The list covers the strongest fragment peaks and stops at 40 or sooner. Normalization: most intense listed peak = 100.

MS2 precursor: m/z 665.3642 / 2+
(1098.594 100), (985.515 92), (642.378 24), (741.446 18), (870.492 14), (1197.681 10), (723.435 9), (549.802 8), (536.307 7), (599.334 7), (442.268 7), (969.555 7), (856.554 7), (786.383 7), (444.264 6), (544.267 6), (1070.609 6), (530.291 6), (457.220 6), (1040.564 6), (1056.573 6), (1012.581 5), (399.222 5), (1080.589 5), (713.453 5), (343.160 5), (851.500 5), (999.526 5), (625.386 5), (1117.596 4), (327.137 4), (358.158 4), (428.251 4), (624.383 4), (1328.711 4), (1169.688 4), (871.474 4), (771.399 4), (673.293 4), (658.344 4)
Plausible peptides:
1. AKLESLVEDLVN: 99%
Modified residues: none
Calculated monoisotopic mass: 1328.7187 Da
Mass error: -3.7 ppm
Share of listed intensity explained: 70%
Bonds covered: 7 of 11
Peak labels: 1098.594 b10, 985.515 b9, 642.378 b6, 741.446 b7, 870.492 b8, 1197.681 b11, 723.435 b7-H2O, 549.802 b10++, 599.334 b11++, 442.268 b4, 1070.609 a10, 1080.589 b10-H2O, 713.453 a7, 358.158 EDL internal

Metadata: The protease used was trypsin. What were the spectra measured on? timsTOF Pro.